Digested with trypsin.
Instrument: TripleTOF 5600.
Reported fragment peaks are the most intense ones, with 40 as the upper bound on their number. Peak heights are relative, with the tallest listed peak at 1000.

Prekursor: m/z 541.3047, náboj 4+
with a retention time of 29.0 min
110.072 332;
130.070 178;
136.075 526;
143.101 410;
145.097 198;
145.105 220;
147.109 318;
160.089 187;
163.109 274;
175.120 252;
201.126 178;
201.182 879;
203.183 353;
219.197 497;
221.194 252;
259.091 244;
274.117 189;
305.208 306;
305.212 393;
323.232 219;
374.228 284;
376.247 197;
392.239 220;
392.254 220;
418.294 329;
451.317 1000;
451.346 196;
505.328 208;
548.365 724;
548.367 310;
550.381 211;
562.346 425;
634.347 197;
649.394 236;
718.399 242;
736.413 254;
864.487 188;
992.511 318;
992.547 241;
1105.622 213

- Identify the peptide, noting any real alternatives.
  (+304.21)-SLGSSQQIFSGAFPK(+304.21), near certain

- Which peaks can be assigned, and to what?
    305.212 cleaved tag
  392.239 b_1
  451.317 y_1
  505.328 b_2
  548.367 y_2
  562.346 b_3
  649.394 b_4
  718.399 b_5-H2O
  736.413 b_5
  864.487 b_6
  992.547 b_7
  1105.622 b_8

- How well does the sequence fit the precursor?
  The expected m/z is 541.3071, making the error -4.4 ppm.

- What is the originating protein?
  Alpha-mannosidase (Ahy_B08g089041, A0A444XWI3), residues 267 to 281.